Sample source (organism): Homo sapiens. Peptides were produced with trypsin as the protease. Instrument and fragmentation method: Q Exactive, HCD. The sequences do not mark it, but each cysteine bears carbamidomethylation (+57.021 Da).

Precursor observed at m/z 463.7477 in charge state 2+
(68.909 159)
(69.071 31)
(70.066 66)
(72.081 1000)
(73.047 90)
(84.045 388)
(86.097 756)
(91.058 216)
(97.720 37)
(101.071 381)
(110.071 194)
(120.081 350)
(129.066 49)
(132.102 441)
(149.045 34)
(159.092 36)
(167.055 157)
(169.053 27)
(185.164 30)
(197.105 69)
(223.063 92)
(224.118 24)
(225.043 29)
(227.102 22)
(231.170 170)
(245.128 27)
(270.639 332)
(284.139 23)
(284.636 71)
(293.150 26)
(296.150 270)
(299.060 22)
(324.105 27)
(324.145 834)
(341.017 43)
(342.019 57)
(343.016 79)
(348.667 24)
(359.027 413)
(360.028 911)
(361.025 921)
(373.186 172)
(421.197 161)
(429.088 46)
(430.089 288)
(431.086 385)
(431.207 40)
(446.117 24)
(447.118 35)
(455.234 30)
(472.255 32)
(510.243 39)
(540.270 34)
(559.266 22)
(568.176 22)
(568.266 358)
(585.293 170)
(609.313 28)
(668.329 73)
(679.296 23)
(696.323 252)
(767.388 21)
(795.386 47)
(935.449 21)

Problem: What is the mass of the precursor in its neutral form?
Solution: 925.481 Da. Working: subtract the proton mass 1.00728 from the m/z, then multiply by 2.

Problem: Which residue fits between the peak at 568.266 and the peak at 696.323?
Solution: Gap 128.057: glutamine (Q), residue mass 128.059.

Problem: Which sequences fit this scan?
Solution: HWPFQVI (strong, 90%)

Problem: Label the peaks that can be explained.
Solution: imm. P at 70.066, imm. V at 72.081, imm. Q-NH3 at 84.045, imm. L/I at 86.097, imm. Q at 101.071, imm. H at 110.071, imm. F at 120.081, y1+ at 132.102, imm. W at 159.092, y2+ at 231.170, internal PF at 245.128, internal WP at 284.139, b4++ at 284.636, a2+ at 296.150, b2+ at 324.145, b5++ at 348.667, internal PFQ at 373.186, b3+ at 421.197, internal WPF at 431.207, p-NH3++ at 455.234, internal PFQV at 472.255, a4+ at 540.270, internal WPFQ at 559.266, b4+ at 568.266, a5+ at 668.329, b5-NH3+ at 679.296, b5+ at 696.323, b6+ at 795.386

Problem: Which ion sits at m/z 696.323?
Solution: That peak, m/z 696.323, is b5+: the first 5 residues (HWPFQ), charge 1+.

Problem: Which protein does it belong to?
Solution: Heat shock 70 kDa protein 1A (HSPA1A, P0DMV8), residues 89 to 95.

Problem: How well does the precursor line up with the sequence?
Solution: Using the theoretical m/z of 463.7478, one obtains an error of -0.2 ppm.

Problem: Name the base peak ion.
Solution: The ion observed at m/z 72.081 is imm. V. It represents the immonium ion of valine.